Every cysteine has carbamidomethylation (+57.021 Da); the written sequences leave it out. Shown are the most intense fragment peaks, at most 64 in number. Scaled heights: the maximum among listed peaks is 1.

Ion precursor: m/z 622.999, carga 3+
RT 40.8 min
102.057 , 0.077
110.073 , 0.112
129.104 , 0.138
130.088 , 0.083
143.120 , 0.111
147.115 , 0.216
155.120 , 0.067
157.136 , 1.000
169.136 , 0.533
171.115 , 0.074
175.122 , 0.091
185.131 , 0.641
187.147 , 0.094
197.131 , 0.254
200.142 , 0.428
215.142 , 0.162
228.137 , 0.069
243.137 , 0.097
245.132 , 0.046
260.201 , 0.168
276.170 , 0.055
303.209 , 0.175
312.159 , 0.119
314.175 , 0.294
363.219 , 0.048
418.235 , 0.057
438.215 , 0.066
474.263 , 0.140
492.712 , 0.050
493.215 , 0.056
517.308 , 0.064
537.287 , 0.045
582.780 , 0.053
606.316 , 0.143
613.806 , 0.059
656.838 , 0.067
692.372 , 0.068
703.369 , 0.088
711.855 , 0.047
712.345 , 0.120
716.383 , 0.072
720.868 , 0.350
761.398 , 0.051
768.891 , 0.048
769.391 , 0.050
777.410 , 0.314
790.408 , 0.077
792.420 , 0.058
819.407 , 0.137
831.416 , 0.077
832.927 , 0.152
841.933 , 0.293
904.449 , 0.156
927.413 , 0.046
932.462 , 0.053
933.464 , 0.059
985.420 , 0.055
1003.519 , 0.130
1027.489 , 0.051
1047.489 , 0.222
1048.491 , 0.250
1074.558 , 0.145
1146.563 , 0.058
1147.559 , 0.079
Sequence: ALELGATHAVNSGEVDGVK
Estimated confidence: secure
Other contenders: none close
Calculated monoisotopic mass: 1865.9483 Da; Species: Brochothrix thermosphacta; Observed mass: 1865.975 Da; Residues whose order the peaks leave open: A1-L2, G5-A6, G13-E14, G17-V18
Interpreted peaks: imm. E at 102.06, imm. H at 110.07, y1-18 at 129.10, y1-17 at 130.09, internal LG-28 at 143.12, y1 at 147.12, a2 at 157.14, internal LG at 171.12, b2 at 185.13, internal LE-28 at 215.14, internal LE at 243.14, y3 at 303.21, b3 at 314.18, y4 at 418.24, y5 at 517.31, y12^2+ at 606.32, y13^2+ at 656.84, y7 at 703.37, y15^2+ at 720.87, y16-17^2+ at 768.89, y16-17^2+ 13C at 769.39, y16^2+ at 777.41, y8 at 790.41, y17-18^2+ at 832.93, y17^2+ at 841.93, y9 at 904.45, y10 at 1003.52, y11 at 1074.56

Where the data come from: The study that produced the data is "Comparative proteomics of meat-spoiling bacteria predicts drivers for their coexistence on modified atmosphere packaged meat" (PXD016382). Experimental condition: material: bacterial cells; medium: meat simulation medium; time: exponential growth phase. Digestion of the proteins employed trypsin. For these measurements the instrument was Q Exactive HF-X and fragmentation was done by HCD.